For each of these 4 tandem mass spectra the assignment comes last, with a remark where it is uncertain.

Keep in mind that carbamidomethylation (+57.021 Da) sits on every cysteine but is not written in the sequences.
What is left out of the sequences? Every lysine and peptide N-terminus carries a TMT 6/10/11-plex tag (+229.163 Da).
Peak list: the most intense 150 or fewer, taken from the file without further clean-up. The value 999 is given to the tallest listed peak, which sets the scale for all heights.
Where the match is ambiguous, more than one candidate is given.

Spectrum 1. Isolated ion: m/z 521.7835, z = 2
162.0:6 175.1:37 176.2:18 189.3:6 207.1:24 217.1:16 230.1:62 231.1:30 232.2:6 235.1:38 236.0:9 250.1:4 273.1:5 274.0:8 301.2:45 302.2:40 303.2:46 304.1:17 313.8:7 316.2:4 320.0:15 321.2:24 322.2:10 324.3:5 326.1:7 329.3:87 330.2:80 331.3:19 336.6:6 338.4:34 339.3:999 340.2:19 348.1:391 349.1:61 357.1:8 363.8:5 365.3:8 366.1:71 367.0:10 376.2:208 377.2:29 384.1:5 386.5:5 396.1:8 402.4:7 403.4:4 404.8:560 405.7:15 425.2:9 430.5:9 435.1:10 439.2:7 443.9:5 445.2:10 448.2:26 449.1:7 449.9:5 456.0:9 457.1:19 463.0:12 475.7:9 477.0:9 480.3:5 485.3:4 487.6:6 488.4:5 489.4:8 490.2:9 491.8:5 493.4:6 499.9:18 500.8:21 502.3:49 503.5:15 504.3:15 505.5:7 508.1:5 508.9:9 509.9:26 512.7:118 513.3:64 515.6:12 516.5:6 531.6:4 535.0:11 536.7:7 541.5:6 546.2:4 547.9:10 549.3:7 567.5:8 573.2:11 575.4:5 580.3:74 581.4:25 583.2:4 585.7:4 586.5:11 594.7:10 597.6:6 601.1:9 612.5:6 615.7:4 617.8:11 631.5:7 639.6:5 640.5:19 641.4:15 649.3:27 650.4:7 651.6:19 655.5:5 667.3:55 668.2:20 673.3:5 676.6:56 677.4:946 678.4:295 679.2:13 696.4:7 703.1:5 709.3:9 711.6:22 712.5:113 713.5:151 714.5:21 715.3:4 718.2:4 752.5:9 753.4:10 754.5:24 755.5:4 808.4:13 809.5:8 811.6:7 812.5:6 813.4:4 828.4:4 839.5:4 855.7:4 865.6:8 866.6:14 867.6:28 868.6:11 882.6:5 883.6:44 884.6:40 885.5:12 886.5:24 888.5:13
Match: AHAASSGGR
Assignment confidence: 0.65
Competing matches: other (confidence 0.35)
Observed mass: 1041.552 Da
Ion assignments:
- 376.2: y4
- 512.7: precursor-H2O²⁺
- 580.3: b4
- 667.3: b5
- 303.2: y7²⁺
- 301.2: b1
- 175.1: y1
- 377.2: y4 13C
- 649.3: b5-H2O
- 581.4: b4 13C
- 754.5: b6
- 668.2: b5 13C
- 650.4: b5-H2O 13C
- 755.5: b6 13C

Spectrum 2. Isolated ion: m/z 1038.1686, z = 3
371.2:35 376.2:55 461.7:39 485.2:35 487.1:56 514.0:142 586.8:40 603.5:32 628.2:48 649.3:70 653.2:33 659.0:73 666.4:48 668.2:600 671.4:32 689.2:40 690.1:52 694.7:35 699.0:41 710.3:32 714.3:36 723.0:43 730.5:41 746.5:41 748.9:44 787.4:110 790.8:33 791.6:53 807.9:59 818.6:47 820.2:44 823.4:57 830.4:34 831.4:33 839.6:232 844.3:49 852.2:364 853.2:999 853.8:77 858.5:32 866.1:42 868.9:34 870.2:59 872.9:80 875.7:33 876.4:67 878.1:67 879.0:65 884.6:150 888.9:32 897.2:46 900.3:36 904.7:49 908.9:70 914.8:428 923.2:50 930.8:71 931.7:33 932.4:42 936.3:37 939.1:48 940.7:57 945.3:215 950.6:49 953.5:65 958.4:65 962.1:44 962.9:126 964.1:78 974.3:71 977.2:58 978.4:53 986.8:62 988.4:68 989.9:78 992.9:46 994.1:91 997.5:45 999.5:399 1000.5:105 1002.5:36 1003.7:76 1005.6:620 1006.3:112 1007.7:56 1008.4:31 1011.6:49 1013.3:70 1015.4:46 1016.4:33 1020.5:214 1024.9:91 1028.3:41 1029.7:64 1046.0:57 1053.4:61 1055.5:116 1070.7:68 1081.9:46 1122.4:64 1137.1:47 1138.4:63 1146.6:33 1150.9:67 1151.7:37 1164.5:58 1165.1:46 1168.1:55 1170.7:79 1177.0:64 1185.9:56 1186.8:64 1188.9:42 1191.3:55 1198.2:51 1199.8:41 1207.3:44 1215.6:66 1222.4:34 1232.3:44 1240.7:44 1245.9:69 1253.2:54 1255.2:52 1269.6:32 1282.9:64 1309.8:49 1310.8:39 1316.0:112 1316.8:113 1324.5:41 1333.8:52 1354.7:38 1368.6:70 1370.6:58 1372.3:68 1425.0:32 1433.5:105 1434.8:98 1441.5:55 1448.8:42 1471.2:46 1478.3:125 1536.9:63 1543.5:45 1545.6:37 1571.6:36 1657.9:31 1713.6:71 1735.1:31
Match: none found
Observed mass: 3111.484 Da

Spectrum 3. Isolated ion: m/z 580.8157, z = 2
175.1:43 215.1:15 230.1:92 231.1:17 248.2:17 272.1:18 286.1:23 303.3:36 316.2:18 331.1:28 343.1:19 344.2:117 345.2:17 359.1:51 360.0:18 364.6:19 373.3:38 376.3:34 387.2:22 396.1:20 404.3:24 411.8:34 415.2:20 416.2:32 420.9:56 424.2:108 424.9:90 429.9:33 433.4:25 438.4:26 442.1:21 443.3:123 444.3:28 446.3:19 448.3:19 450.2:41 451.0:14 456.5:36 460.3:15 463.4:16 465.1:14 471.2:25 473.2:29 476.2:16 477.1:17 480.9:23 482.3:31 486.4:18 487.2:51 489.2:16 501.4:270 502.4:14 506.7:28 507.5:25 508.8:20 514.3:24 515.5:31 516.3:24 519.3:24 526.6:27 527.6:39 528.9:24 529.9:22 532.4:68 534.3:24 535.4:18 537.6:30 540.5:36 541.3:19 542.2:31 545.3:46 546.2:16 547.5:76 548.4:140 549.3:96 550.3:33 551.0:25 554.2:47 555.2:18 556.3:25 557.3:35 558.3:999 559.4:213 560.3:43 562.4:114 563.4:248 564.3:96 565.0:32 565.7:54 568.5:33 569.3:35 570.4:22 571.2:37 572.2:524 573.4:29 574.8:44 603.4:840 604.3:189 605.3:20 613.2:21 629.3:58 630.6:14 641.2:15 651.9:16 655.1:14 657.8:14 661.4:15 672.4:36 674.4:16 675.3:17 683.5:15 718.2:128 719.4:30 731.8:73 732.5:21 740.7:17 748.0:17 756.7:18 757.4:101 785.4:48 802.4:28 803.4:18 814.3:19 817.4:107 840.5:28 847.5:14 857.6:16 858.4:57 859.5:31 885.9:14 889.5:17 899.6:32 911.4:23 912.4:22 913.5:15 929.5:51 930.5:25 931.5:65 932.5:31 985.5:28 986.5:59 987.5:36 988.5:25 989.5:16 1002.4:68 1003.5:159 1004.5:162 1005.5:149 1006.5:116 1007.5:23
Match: EQANLNSR
Assignment confidence: 0.65
Competing matches: other (confidence 0.35)
Observed mass: 1159.617 Da
Ion assignments:
- 558.3: b3
- 603.4: y5
- 572.2: precursor-H2O²⁺
- 559.4: b3 13C
- 604.3: y5 13C
- 757.4: a5
- 986.5: b7
- 487.2: b2
- 175.1: y1
- 987.5: b7 13C
- 672.4: b4
- 376.3: y3
- 899.6: b6
- 331.1: a1
- 802.4: y7
- 471.2: y4-H2O
- 803.4: y7 13C

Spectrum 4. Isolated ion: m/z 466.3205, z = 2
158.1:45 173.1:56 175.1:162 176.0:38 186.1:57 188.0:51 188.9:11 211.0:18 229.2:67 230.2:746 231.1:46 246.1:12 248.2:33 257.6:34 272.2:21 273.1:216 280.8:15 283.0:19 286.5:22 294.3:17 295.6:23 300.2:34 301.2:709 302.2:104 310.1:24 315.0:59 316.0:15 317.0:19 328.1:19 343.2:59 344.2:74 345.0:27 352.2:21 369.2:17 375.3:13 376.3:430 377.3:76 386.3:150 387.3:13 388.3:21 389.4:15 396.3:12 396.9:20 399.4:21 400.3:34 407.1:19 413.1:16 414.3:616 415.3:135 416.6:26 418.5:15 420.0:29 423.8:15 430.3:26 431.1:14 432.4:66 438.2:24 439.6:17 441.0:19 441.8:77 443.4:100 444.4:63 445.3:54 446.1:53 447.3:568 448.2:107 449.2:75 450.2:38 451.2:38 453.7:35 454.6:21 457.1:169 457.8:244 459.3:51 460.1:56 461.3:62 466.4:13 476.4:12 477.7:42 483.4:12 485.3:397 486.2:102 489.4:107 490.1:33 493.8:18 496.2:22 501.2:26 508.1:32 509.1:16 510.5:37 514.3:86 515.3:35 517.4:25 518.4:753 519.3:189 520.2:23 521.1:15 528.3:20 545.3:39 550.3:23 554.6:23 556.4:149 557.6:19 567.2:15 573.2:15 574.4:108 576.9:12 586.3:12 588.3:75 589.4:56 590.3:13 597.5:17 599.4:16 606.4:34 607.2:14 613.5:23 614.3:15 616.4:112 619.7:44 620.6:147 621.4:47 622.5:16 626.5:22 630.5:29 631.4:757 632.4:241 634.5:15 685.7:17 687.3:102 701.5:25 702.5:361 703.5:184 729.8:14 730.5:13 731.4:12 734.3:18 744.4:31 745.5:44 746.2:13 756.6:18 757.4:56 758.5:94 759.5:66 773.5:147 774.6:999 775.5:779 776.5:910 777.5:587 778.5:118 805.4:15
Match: unknown
Observed mass: 930.626 Da

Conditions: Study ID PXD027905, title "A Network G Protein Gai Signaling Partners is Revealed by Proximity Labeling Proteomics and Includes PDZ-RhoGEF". Origin (species): Homo sapiens. Reduction with DTT, chloroacetamide alkylation, trypsin digestion, C18 desalting, TMT10plex labeling, pooled, high-pH reversed-phase fractionation into 8 fractions; nano-LC C18 50 cm, Orbitrap Fusion, multinotch SPS-MS3 quantitation. Digestion protease: trypsin. Acquired on Orbitrap Fusion with CID. Fragment tolerance: 0.5 m/z.